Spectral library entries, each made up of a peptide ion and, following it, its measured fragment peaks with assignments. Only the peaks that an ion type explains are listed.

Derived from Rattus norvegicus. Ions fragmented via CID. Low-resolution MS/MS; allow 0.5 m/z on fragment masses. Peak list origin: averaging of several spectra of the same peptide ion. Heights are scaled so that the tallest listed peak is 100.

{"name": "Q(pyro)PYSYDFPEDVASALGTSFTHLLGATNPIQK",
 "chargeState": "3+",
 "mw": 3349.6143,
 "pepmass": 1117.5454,
 "peakList": [[441.2, 4, "b4-H2O+"], [604.2, 15, "b5-H2O+"], [700.5, 3, "y6+"], [737.2, 10, "b6+"], [828.4, 3, "y8+"], [843.1, 6, "y16++"], [884.3, 12, "b7+"], [899.6, 4, "y17++"], [978.7, 5, "y19++"], [1014.2, 4, "y20++"], [1048.3, 13, "y29+++"], [1225.2, 11, "y24-H2O++ or b10+"], [1234.3, 100, "y24++"], [1262.0, 4, "b23++"], [1307.9, 45, "y25++"], [1324.4, 3, "b11+"], [1356.2, 12, "y26-H2O++"], [1365.4, 95, "y26++"], [1376.7, 6, "b26++"], [1446.9, 16, "y27++"], [1490.3, 7, "y28++"], [1602.8, 3, "b30++"]]}
Reliability: firm

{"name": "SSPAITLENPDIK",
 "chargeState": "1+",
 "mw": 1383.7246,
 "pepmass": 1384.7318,
 "peakList": [[472.4, 24, "y4+"], [539.4, 6, "b6-H2O+"], [569.3, 20, "y5-NH3+"], [586.4, 56, "y5+"], [652.3, 16, "b7-H2O+"], [670.3, 16, "b7+"], [697.4, 9, "y6-H2O+"], [715.4, 26, "y6+"], [781.4, 28, "b8-H2O+"], [799.4, 17, "b8+"], [828.6, 23, "y7+"], [895.4, 31, "b9-H2O+"], [896.4, 50, "b9-NH3+"], [913.5, 32, "b9+"], [929.6, 55, "y8+"], [1042.6, 22, "y9+"], [1107.6, 13, "b11-H2O+"], [1108.6, 10, "b11-H2O+ isotope"], [1125.5, 33, "b11+"], [1192.6, 9, "y11-H2O+"], [1210.7, 100, "y11+ or a12+"], [1220.6, 26, "b12-H2O+"], [1221.5, 14, "b12-H2O+ isotope"], [1238.6, 55, "b12+"], [1366.7, 97, "precursor-H2O+"]]}
Reliability: firm

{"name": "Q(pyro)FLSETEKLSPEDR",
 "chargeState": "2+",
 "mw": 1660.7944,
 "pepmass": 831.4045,
 "peakList": [[290.2, 17, "y2+"], [431.2, 4, "a4+"], [441.3, 8, "b4-H2O+"], [516.3, 41, "y4+"], [517.3, 7, "y4+ isotope"], [537.9, 8, "y9++"], [593.4, 5, "y10-H2O++"], [603.3, 100, "y5+"], [604.3, 23, "y5+ isotope"], [645.9, 11, "y11++"], [689.3, 12, "b6+"], [702.5, 9, "y12++"], [716.4, 63, "y6+"], [717.4, 18, "y6+ isotope"], [822.6, 18, "precursor-H2O++"], [844.4, 38, "y7+"], [845.4, 12, "y7+ isotope"], [928.5, 6, "b8-H2O+"], [973.5, 18, "y8+"], [974.5, 5, "y8+ isotope"], [1031.5, 7, "a9+"], [1041.6, 24, "b9-H2O+"], [1042.4, 13, "b9-H2O+ isotope"], [1056.6, 4, "y9-H2O+"], [1059.5, 36, "b9+"], [1060.4, 21, "b9+ isotope"], [1074.5, 27, "y9+"], [1075.5, 11, "y9+ isotope"], [1128.5, 9, "b10-H2O+"], [1146.4, 18, "b10+"], [1147.5, 9, "b10+ isotope"], [1203.5, 5, "y10+"], [1290.5, 6, "y11+"], [1372.6, 10, "b12+"]]}
Reliability: firm

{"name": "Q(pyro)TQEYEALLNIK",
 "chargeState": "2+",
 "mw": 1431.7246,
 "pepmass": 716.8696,
 "peakList": [[260.2, 7, "y2+"], [323.2, 3, "b3-H2O+"], [341.1, 5, "b3+"], [357.2, 7, "y3-NH3+"], [374.3, 64, "y3+"], [375.3, 9, "y3+ isotope"], [470.2, 19, "b4+"], [471.2, 3, "b4+ isotope"], [487.4, 65, "y4+"], [488.4, 12, "y4+ isotope"], [600.4, 23, "y5+"], [601.5, 6, "y5+ isotope"], [610.9, 3, "y10++"], [615.4, 3, "b5-H2O+"], [633.1, 21, "b5+"], [634.2, 5, "b5+ isotope"], [671.5, 27, "y6+"], [672.4, 8, "y6+ isotope"], [744.2, 3, "b6-H2O+"], [762.2, 15, "b6+"], [763.3, 4, "b6+ isotope"], [800.5, 30, "y7+"], [801.5, 9, "y7+ isotope"], [815.3, 4, "b7-H2O+"], [833.2, 40, "b7+"], [834.3, 12, "b7+ isotope"], [928.4, 5, "b8-H2O+"], [946.3, 89, "b8+"], [947.3, 29, "b8+ isotope"], [963.6, 16, "y8+"], [964.6, 7, "y8+ isotope"], [1059.3, 100, "b9+"], [1060.3, 41, "b9+ isotope"], [1092.6, 4, "y9+"], [1286.5, 20, "b11+"], [1287.6, 11, "b11+ isotope"]]}
Reliability: firm

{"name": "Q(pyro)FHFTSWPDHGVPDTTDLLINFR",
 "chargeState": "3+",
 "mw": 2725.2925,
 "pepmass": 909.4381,
 "peakList": [[644.3, 22, "b5+ or y5-H2O+"], [653.3, 35, "y11++ or b11-H2O++"], [662.5, 58, "b11++ or y5+"], [702.7, 15, "y12++ or b12-H2O++"], [711.9, 67, "b12++"], [775.5, 18, "y6+"], [890.4, 35, "y7+"], [891.4, 23, "y7+ isotope"], [899.3, 24, "b7-H2O+"], [976.4, 15, "b17++"], [998.6, 22, "y17++"], [1042.2, 18, "y18++"], [1092.7, 48, "y19++ or y9+"], [1304.6, 100, "y11+"], [1305.6, 60, "y11+ isotope"], [1422.5, 29, "b12+"], [1423.5, 16, "b12+ isotope"]]}
Reliability: firm